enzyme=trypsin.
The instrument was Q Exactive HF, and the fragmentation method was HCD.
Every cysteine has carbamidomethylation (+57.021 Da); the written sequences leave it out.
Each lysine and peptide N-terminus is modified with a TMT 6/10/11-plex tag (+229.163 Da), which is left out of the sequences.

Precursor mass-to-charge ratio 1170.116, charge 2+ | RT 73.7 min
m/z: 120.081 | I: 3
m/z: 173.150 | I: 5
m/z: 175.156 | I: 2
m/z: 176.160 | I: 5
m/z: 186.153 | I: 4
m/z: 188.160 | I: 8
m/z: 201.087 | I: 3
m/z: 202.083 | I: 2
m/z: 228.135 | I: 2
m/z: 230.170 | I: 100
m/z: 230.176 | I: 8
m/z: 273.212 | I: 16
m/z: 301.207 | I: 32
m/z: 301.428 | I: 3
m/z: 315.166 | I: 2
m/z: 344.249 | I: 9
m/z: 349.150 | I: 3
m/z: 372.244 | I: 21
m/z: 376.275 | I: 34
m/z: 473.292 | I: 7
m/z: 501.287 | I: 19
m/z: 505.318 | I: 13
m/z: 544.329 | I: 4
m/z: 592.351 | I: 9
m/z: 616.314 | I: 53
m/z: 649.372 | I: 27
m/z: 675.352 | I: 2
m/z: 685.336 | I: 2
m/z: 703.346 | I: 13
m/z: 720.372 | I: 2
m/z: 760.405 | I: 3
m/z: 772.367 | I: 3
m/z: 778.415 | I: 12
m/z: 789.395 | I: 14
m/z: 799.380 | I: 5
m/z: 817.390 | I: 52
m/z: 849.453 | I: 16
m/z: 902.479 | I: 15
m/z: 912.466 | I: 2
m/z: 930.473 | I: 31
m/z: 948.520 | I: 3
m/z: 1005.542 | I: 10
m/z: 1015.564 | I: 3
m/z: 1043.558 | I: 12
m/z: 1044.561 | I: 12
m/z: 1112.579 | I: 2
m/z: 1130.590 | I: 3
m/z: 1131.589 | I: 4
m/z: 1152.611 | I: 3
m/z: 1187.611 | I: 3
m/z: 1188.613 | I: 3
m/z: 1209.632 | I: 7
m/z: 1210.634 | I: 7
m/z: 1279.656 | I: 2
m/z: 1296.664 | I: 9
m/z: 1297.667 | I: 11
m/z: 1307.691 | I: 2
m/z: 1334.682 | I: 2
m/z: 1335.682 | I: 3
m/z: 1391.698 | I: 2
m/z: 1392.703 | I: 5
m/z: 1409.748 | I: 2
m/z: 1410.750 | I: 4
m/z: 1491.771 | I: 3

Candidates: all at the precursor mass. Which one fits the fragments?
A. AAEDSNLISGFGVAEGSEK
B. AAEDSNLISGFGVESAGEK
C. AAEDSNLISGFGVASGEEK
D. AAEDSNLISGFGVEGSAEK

A - AAEDSNLISGFGVAEGSEK.

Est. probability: 99%
Peak assignments: 376.275 (y1) | 505.318 (y2) | 592.351 (y3) | 649.372 (y4) | 778.415 (y5) | 849.453 (y6) | 948.520 (y7) | 1005.542 (y8) | 1152.611 (y9) | 1209.632 (y10) | 1296.664 (y11) | 1409.748 (y12) | 301.207 (b1) | 372.244 (b2) | 501.287 (b3) | 616.314 (b4) | 703.346 (b5) | 817.390 (b6) | 930.473 (b7) | 1043.558 (b8) | 1130.590 (b9) | 1187.611 (b10) | 1334.682 (b11) | 1391.698 (b12) | 760.405 (y5-H2O) | 685.336 (b5-H2O) | 799.380 (b6-H2O) | 912.466 (b7-H2O) | 1112.579 (b9-H2O) | 273.212 (a1) | 344.249 (a2) | 473.292 (a3) | 675.352 (a5) | 789.395 (a6) | 902.479 (a7) | 1015.564 (a8) | 201.087 (internal-AE) | 202.083 (internal-SN) | 228.135 (internal-NL) | 315.166 (internal-SNL) | 349.150 (internal-SGFG) | 120.081 (F immonium) | 230.170 (intact tag) | 1044.561 (b8 13C) | 1131.589 (b9 13C) | 1188.613 (b10 13C) | 1210.634 (y10 13C) | 1297.667 (y11 13C) | 1335.682 (b11 13C)